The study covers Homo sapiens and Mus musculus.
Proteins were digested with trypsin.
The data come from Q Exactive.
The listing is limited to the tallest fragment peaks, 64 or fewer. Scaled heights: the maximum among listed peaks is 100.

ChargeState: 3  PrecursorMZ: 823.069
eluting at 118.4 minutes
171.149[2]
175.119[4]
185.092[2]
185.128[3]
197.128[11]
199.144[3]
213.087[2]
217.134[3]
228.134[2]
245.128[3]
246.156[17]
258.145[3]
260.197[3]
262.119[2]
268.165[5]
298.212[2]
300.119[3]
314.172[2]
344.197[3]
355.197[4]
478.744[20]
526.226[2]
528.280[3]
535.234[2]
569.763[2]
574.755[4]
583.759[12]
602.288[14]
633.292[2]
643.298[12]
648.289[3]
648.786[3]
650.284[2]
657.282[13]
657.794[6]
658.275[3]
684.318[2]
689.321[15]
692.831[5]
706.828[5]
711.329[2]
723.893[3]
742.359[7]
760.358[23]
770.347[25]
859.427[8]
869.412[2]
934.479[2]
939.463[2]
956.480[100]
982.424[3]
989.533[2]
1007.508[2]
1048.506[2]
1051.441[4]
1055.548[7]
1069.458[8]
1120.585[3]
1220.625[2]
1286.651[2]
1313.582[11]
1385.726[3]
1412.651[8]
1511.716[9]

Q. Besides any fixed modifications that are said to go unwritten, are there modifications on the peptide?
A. None.

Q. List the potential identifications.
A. FNEEHIPDSPFVVPVASPSGDAR
Match confidence: 99%

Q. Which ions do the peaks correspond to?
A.
mz,ion
175.119,y1
246.156,y2
602.288,y6
689.321,y7
760.358,y8
859.427,y9
956.480,y10
478.744,y10^2
1055.548,y11
528.280,y11^2
262.119,b2
770.347,b6
982.424,b8
1069.458,b9
535.234,b9^2
583.759,b10^2
1313.582,b11
1412.651,b12
706.828,b12^2
1511.716,b13
1051.441,b9-H2O
526.226,b9-H2O^2
574.755,b10-H2O^2
648.289,b11-H2O^2
648.786,b11-NH3^2
171.149,VV-CO internal
185.092,SP internal
197.128,VP internal
199.144,VV internal
213.087,PD internal
217.134,PF-CO internal
245.128,PF internal
258.145,VAS internal
268.165,PVA internal
300.119,PDS internal
344.197,PFV internal
355.197,PVAS internal

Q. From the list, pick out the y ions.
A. y1, y2, y6, y7, y8, y9, y10 and y11.

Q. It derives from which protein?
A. Filamin-A (FLNA, P21333, Homo sapiens), residues 2311 to 2333; the same sequence is also encoded elsewhere (other genes: 1).

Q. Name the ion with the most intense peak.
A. At m/z 956.480: y10, corresponding to the last 10 residues (PVASPSGDAR), charge 1+.